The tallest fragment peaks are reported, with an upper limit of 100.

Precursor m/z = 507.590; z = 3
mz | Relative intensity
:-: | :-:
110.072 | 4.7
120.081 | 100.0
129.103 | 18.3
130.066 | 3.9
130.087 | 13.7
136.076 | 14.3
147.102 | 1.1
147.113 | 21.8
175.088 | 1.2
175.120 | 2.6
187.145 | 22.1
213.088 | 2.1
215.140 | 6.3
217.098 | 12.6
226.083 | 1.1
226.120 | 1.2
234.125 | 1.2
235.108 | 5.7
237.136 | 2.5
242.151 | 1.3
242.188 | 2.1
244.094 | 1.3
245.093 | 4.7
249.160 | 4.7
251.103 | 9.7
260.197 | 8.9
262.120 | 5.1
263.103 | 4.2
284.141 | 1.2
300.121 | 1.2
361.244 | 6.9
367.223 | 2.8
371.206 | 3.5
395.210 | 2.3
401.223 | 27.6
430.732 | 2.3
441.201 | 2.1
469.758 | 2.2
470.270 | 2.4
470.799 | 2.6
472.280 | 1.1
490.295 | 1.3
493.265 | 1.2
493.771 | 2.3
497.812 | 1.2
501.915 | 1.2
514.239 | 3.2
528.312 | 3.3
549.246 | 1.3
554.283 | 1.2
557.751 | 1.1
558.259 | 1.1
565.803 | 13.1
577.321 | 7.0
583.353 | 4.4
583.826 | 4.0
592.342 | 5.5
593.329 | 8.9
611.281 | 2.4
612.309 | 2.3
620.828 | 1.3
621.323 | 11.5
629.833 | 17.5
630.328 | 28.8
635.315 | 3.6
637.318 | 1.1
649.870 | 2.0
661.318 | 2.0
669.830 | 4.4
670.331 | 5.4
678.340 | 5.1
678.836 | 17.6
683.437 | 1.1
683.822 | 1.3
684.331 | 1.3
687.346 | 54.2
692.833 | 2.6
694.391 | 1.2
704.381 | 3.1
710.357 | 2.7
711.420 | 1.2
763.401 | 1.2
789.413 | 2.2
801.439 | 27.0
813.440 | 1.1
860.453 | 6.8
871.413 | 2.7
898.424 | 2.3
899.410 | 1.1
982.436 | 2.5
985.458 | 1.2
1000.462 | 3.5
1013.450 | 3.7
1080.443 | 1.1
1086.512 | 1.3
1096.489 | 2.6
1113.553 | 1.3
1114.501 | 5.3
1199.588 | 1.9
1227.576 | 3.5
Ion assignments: {"147.113": "y_1 +K", "260.197": "y_2 +I", "361.244": "y_3 +T", "577.321": "y_5 +SE", "763.401": "y_6 +W", "860.453": "y_7 +P", "430.732": "y_7 2+", "565.803": "y_9 2+ +NR", "630.328": "y_10 2+ +Q(deam)", "687.346": "y_11 2+ +N", "262.120": "b_2 +FN", "129.103": "y_1-H2O", "130.087": "y_1-NH3", "242.188": "y_2-H2O", "472.280": "y_4-H2O", "237.136": "y_4-NH3 2+", "621.323": "y_10-H2O 2+", "678.340": "y_11-H2O 2+", "678.836": "y_11-NH3 2+", "245.093": "b_2-NH3", "234.125": "a_2", "501.915": "prec-NH3 3+", "187.145": "TI-CO internal", "215.140": "TI internal", "244.094": "NQ(deam) internal", "284.141": "PW internal", "514.239": "NQ(deam)NR internal", "554.283": "NRPW internal", "120.081": "imm(F)"}
Top hit: FNQ(deam)NRPWSETIK
Probability correct: 0.65
Also possible: FN(deam)QNRPWSETIK (0.25); FNQN(deam)RPWSETIK (0.05)
Protein match: Mediator of RNA polymerase II transcription subunit 1 (MED1, Q15648)
Protein positions: 27-38

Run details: The sample material stems from Homo sapiens. The proteins had been digested by trypsin. The experiment used HCD for fragmentation.